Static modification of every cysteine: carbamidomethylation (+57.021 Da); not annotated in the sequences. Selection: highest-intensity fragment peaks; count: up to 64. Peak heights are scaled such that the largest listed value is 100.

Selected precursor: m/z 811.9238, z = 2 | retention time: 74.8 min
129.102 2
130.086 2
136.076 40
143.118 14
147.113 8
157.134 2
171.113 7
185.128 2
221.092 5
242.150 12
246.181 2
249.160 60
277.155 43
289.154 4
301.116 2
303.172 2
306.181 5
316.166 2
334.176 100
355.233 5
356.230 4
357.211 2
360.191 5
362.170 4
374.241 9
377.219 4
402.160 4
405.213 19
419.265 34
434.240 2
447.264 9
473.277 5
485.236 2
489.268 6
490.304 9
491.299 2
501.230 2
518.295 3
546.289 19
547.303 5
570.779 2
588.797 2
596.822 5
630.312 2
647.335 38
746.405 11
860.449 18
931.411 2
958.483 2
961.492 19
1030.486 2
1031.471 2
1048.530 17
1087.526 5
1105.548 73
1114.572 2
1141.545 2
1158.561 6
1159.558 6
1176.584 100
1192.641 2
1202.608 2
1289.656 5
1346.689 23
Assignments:
| m/z | ion |
|---|---|
| 147.113 | y1 |
| 246.181 | y2 |
| 374.241 | y3 |
| 489.268 | y4 |
| 546.289 | y5 |
| 647.335 | y6 |
| 746.405 | y7 |
| 860.449 | y8 |
| 961.492 | y9 |
| 1048.530 | y10 |
| 1105.548 | y11 |
| 1176.584 | y12 |
| 588.797 | y12^2 |
| 1289.656 | y13 |
| 1346.689 | y14 |
| 277.155 | b2 |
| 334.176 | b3 |
| 447.264 | b4 |
| 518.295 | b5 |
| 129.102 | y1-H2O |
| 130.086 | y1-NH3 |
| 356.230 | y3-H2O |
| 357.211 | y3-NH3 |
| 630.312 | y6-NH3 |
| 1087.526 | y11-H2O |
| 1159.558 | y12-NH3 |
| 316.166 | b3-H2O |
| 249.160 | a2 |
| 306.181 | a3 |
| 419.265 | a4 |
| 490.304 | a5 |
| 143.118 | internal GI-CO |
| 157.134 | internal IA-CO |
| 171.113 | internal GI |
| 185.128 | internal IA |
| 221.092 | internal YG |
| 242.150 | internal GIA |
| 301.116 | internal GDQ |
| 402.160 | internal TGDQ |
| 405.213 | internal YGIA |
| 136.076 | Imm-Y |
Peptide call: LYGIAGSTNVTGDQVK
Confidence: secure, 99%
PTMs: none; Intensity explained: 92%; Taxon: Homo sapiens; Measured neutral mass: 1621.833 Da; Residues whose order the peaks leave open: L1-Y2

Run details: The sample was taken from Homo sapiens. Experimental condition: method: Q Exactive, LC-MS/MS. Ions fragmented via HCD.